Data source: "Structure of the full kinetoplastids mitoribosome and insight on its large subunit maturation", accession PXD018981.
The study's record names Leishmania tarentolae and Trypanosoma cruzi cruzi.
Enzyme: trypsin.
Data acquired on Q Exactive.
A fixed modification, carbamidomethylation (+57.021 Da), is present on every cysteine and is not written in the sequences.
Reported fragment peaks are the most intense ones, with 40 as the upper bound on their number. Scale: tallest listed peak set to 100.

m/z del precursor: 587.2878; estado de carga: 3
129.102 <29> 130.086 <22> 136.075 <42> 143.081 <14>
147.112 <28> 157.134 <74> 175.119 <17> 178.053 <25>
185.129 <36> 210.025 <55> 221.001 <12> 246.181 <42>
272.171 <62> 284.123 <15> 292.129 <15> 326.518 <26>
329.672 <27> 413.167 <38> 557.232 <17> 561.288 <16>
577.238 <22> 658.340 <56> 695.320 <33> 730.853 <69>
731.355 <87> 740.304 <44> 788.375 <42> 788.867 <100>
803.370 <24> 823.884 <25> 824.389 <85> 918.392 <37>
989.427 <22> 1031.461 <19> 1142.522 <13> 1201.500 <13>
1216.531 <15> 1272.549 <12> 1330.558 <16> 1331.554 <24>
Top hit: IADYRPEGEAPGEEVK [tentative] or LADYRPEGEAPGEEVK [tentative]
These differ only by I and L, which have the same mass.
Measured neutral mass: 1758.842 Da
Ions assigned for the first candidate: 129.10 (y1-H2O); 130.09 (y1-NH3); 136.08 (immonium Y); 147.11 (y1); 157.13 (a2); 185.13 (b2); 246.18 (y2); 284.12 (int(PEG)); 329.67 (y6^2); 413.17 (int(PEGE)); 561.29 (y5); 658.34 (y6); 730.85 (y13^2); 731.36 (y13^2 iso1); 788.38 (y14^2); 823.88 (y15^2)